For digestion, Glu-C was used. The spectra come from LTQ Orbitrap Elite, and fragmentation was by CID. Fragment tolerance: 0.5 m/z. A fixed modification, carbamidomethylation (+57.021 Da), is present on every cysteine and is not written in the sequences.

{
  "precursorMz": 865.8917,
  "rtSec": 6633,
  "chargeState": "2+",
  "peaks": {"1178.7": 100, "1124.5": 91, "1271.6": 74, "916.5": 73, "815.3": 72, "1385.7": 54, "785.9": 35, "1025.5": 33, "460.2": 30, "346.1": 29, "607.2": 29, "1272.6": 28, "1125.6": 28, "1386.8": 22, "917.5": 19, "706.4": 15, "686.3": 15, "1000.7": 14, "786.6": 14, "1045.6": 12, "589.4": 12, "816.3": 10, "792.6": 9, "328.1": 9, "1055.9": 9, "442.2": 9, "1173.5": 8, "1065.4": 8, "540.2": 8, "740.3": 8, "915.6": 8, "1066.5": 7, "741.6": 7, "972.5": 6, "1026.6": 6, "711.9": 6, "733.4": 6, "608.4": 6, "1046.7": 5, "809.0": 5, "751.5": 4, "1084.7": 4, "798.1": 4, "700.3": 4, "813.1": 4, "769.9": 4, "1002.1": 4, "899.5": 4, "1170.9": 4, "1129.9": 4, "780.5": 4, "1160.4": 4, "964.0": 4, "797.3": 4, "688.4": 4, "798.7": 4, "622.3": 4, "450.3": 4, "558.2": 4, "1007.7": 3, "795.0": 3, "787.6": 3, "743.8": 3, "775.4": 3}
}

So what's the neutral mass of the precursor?
1729.769 Da = 2 × (m/z − 1.00728).

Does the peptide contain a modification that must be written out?
No, nothing to report.

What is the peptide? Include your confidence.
{"DPESEQEPLVFNPTE": 0.99}

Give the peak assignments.
* 1124.5 = b10
* 1271.6 = b11
* 916.5 = y8
* 815.3 = b7
* 1385.7 = b12
* 1025.5 = b9
* 460.2 = y4
* 346.1 = y3
* 607.2 = y5
* 1272.6 = b11 iso1
* 1125.6 = b10 iso1
* 1386.8 = b12 iso1
* 917.5 = y8 iso1
* 706.4 = y6
* 686.3 = b6
* 1045.6 = y9
* 816.3 = b7 iso1
* 328.1 = y3-18
* 442.2 = y4-18
* 1173.5 = y10
* 540.2 = b5-18
* 1026.6 = b9 iso1
* 608.4 = y5 iso1
* 1046.7 = y9 iso1
* 899.5 = y8-17
* 797.3 = b7-18
* 688.4 = y6-18
* 558.2 = b5